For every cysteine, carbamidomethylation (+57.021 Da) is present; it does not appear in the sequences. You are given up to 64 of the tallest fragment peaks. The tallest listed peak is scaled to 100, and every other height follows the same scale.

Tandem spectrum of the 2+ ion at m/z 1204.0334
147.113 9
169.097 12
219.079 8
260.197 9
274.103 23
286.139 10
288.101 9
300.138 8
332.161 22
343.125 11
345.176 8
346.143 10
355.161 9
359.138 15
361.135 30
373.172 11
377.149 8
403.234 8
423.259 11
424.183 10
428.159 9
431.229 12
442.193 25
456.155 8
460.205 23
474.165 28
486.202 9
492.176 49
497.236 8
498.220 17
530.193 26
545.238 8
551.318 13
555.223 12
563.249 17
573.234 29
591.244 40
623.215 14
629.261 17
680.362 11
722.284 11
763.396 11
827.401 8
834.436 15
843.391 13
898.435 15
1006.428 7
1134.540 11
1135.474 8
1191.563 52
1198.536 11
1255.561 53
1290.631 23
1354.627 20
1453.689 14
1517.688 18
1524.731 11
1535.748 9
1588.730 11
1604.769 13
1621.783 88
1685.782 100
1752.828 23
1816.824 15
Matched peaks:
147.113,y1
260.197,y2
423.259,y3
551.318,y4
680.362,y5
827.401,y6
898.435,y7
1198.536,y10
1255.561,y11
1354.627,y12
1517.688,y13
1588.730,y14
1685.782,y15
843.391,y15(2+)
1816.824,y16
219.079,b2
377.149,b4
492.176,b5
591.244,b6
722.284,b7
763.396,y6-CH4SO
834.436,y7-CH4SO
1134.540,y10-CH4SO
1191.563,y11-CH4SO
1290.631,y12-CH4SO
1453.689,y13-CH4SO
1524.731,y14-CH4SO
1621.783,y15-CH4SO
1752.828,y16-CH4SO
288.101,b3-H2O
359.138,b4-H2O
474.165,b5-H2O
573.234,b6-H2O
563.249,a6
169.097,int(PA)
274.103,int(SAD)
286.139,int(ADV)
300.138,int(MPA)
332.161,int(PAY)
346.143,int(DVM)
361.135,int(SSAD)
373.172,int(SADV)
431.229,int(PAYV)
Best match: MSSADVMPAYVGGNEAM[Oxidation]EQYLK
Estimated confidence: very high, 99%
Alternatives: nothing close
Mods: oxidation on M17 | Theoretical neutral mass: 2406.0542 Da | Matched intensity: 78% | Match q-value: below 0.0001 | Precursor neutral mass: 2406.052 Da | Residues whose order the peaks leave open: M1-S2, S3-A4, G13-E15

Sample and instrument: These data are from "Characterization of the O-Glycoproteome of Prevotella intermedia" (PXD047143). The sample is from Prevotella intermedia ATCC 25611 = DSM 20706. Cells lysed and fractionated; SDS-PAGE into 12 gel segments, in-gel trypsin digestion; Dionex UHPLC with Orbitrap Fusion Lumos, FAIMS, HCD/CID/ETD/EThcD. Experimental condition: strain: ATCC 25611. Digested with trypsin. The instrument was Orbitrap Fusion Lumos.